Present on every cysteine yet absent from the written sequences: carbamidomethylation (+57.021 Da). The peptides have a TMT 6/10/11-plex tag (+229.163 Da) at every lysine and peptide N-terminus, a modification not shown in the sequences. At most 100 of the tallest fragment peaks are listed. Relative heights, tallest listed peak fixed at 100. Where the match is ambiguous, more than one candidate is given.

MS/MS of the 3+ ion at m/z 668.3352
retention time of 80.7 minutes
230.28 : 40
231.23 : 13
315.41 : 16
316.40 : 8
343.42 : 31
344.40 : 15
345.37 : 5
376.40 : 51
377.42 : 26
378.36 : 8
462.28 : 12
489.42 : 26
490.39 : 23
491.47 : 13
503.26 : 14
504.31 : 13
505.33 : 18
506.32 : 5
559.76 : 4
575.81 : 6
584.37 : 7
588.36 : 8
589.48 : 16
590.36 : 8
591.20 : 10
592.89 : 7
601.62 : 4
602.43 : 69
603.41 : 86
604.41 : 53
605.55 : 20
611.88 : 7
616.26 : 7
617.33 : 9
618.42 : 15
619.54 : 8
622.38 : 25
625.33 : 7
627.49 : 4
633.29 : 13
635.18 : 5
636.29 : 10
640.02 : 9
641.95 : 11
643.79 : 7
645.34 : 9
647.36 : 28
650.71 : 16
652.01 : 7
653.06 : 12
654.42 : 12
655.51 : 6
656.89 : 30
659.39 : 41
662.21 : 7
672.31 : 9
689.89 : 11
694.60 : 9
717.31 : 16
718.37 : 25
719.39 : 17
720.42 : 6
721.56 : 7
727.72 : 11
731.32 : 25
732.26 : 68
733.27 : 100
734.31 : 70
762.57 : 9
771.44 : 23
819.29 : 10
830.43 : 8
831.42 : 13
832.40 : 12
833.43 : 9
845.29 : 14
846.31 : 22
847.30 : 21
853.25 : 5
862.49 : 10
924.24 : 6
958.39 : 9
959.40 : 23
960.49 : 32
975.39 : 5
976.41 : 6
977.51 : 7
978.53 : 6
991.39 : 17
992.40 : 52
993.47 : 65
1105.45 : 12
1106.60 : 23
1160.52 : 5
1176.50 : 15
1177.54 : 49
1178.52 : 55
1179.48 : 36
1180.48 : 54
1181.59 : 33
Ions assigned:
343.42: b1
462.28: y4
575.81: b8^2
592.89: y10^2
625.33: y5
654.42: b4-H2O
655.51: b4-H2O M+1
672.31: b4
689.89: b10^2
762.57: b11-H2O^2
771.44: b11^2
819.29: b5
853.25: y7
862.49: b13-H2O^2
Ranking:
1. LSEIFSDENNYSLSR | probable
Matched intensity: 8%
Bonds covered: 6 of 14
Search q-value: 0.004
From protein: Ral guanine nucleotide dissociation stimulator (Ralgds, Q03385)
Protein's organism: Mus musculus
Order taken from the database: S2-I4, S6-E8, S12-R15

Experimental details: The sample was sourced from Mus musculus. enzyme=trypsin. Acquired with CID fragmentation. Fragments were measured at unit resolution, so match them within 0.5 m/z.